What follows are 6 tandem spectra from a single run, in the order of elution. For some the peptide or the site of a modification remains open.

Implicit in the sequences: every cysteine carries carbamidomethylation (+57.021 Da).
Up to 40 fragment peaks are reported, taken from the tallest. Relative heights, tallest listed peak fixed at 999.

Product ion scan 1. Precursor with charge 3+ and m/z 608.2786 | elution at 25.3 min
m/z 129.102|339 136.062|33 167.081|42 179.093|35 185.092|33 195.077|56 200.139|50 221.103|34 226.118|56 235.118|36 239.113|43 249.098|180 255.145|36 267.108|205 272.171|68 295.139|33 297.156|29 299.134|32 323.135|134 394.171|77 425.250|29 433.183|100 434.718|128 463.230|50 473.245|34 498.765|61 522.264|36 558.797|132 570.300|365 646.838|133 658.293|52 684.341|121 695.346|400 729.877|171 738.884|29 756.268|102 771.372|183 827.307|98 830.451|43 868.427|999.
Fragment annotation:
m/z 272.171: y_2
m/z 473.245: y_4
m/z 570.300: y_5
m/z 684.341: y_6
m/z 771.372: y_7
m/z 868.427: y_8
m/z 434.718: y_8^2
m/z 498.765: y_9^2
m/z 646.838: y_12^2
m/z 267.108: b_2
m/z 756.268: b_6
m/z 827.307: b_7
m/z 255.145: y_2-NH3
m/z 729.877: y_14-H3PO4^2
m/z 249.098: b_2-H2O
m/z 433.183: b_4-H3PO4
m/z 658.293: b_6-H3PO4
m/z 239.113: a_2
m/z 167.081: internal PS-H2O
m/z 185.092: internal PS
m/z 200.139: internal AK
m/z 226.118: internal PQ
m/z 235.118: internal HP
m/z 297.156: internal PQA
m/z 299.134: internal PSN
m/z 425.250: internal PQAK
Sequence: (ac)-SHPS(ph)PQAKPSNPSNPR, probability 99%
Share of listed intensity explained: 70%

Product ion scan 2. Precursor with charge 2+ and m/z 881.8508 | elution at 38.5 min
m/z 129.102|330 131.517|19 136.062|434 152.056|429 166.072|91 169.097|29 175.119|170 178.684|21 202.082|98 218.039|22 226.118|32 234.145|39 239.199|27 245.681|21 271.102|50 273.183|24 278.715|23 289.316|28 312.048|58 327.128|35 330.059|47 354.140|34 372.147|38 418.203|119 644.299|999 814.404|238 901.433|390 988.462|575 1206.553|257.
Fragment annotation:
m/z 175.119: y_1
m/z 418.203: y_3
m/z 644.299: y_5
m/z 814.404: y_7
m/z 901.433: y_8
m/z 988.462: y_9
m/z 202.082: b_2
m/z 271.102: b_3-H3PO4
m/z 372.147: b_4-H3PO4
Sequence: SNS(ph)TSSMSSGLPEQDR, probability 55%; alternatively SNSTS(ph)SMSSGLPEQDR, probability 30%; alternatively SNST(ph)SSMSSGLPEQDR, probability 10%
The peaks do not settle the modification site.

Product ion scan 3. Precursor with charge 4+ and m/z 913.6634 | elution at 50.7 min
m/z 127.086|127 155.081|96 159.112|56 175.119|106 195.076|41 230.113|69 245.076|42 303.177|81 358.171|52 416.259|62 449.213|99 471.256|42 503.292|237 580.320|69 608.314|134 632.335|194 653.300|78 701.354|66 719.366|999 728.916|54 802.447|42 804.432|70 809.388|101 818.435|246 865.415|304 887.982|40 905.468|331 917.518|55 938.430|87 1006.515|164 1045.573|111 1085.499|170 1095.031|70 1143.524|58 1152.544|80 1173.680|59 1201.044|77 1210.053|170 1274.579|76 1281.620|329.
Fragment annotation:
m/z 175.119: y_1
m/z 303.177: y_2
m/z 416.259: y_3
m/z 503.292: y_4
m/z 632.335: y_5
m/z 719.366: y_6
m/z 818.435: y_7
m/z 905.468: y_8
m/z 1006.515: y_9
m/z 230.113: b_2
m/z 358.171: b_3
m/z 471.256: b_4
m/z 608.314: b_5
m/z 804.432: b_7
m/z 917.518: b_8
m/z 1045.573: b_9
m/z 1173.680: b_10
m/z 728.916: b_13^2
m/z 802.447: b_14^2
m/z 887.982: b_16^2
m/z 701.354: y_6-H2O
m/z 1095.031: b_20-H3PO4^2
m/z 1152.544: b_21-H3PO4^2
m/z 1210.053: b_22-H3PO4^2
m/z 1274.579: b_23-H3PO4^2
m/z 580.320: a_5
m/z 245.076: internal DE
Sequence: TQQLHPVLQKPSVFGNDS(ph)DDDDETSVSESLQR, probability 98%
Share of listed intensity explained: 70%

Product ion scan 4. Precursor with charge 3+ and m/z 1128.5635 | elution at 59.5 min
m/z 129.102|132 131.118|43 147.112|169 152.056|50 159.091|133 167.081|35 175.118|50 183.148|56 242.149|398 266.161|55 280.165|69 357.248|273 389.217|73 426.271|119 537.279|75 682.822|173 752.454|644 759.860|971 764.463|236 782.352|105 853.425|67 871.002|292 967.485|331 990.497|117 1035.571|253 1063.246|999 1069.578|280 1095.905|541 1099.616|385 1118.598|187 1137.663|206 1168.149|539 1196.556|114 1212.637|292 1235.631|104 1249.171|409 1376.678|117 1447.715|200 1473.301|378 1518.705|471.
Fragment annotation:
m/z 147.112: y_1
m/z 357.248: y_3
m/z 1235.631: y_10
m/z 242.149: b_2
m/z 389.217: b_3
m/z 990.497: b_8
m/z 1118.598: b_9
m/z 1376.678: b_11
m/z 1447.715: b_12
m/z 129.102: y_1-H2O
m/z 426.271: y_4-H3PO4
m/z 764.463: y_7-H3PO4
m/z 1137.663: y_10-H3PO4
m/z 752.454: y_13-H3PO4^2
m/z 1212.637: b_21-H3PO4^2
m/z 1095.905: precursor-H3PO4^3
Sequence: IQFTSLYHKEEAPAS(ph)PLRPLYPQIS(ph)PLK, probability 90%
Share of listed intensity explained: 38%

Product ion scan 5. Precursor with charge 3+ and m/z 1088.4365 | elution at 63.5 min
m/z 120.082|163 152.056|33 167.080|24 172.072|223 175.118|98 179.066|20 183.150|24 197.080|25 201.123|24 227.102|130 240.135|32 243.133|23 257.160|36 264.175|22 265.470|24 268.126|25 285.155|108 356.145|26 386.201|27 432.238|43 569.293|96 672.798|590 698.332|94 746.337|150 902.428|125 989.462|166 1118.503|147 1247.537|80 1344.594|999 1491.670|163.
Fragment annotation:
m/z 175.118: y_1
m/z 432.238: y_3
m/z 569.293: y_4
m/z 698.332: y_5
m/z 902.428: y_7
m/z 989.462: y_8
m/z 1118.503: y_9
m/z 1247.537: y_10
m/z 1344.594: y_11
m/z 672.798: y_11^2
m/z 1491.670: y_12
m/z 746.337: y_12^2
m/z 172.072: b_2
m/z 285.155: b_3
m/z 268.126: b_3-NH3
m/z 257.160: a_3
m/z 227.102: internal PE
m/z 243.133: internal IE
m/z 356.145: internal PEE
m/z 120.082: F immonium
Sequence: GNIETS(ph)SEDEDDTADLFPEESGFEHAWR, probability 30%; alternatively GNIETSS(ph)EDEDDTADLFPEESGFEHAWR, probability 25%; alternatively GNIET(ph)SSEDEDDTADLFPEESGFEHAWR, probability 20%; alternatively GNIETSSEDEDDT(ph)ADLFPEESGFEHAWR, probability 15%
The peaks do not settle the modification site.

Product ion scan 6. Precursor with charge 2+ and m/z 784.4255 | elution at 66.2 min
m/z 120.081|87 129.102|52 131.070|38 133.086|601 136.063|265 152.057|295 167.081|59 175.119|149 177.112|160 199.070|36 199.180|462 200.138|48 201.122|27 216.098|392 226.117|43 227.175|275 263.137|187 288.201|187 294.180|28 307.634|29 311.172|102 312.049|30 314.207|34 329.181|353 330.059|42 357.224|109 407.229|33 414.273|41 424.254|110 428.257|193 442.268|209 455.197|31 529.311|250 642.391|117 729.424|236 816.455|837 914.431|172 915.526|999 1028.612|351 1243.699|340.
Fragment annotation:
m/z 175.119: y_1
m/z 288.201: y_2
m/z 455.197: y_3
m/z 914.431: y_8
m/z 227.175: b_2
m/z 314.207: b_3
m/z 442.268: b_4
m/z 357.224: y_3-H3PO4
m/z 428.257: y_4-H3PO4
m/z 529.311: y_5-H3PO4
m/z 642.391: y_6-H3PO4
m/z 729.424: y_7-H3PO4
m/z 816.455: y_8-H3PO4
m/z 915.526: y_9-H3PO4
m/z 1028.612: y_10-H3PO4
m/z 1243.699: y_12-H3PO4
m/z 424.254: b_4-H2O
m/z 199.180: a_2
m/z 414.273: a_4
m/z 201.122: internal IS
m/z 216.098: internal SQ
m/z 311.172: internal ISQ-H2O
m/z 329.181: internal ISQ
Sequence: LISQIVSSITAS(ph)LR, probability 99%
Share of listed intensity explained: 75%

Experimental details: Source organism: Homo sapiens. Conditions of this sample: material: cancer cell line. Enzyme used for proteolysis: trypsin. Instrument used: Q Exactive Plus.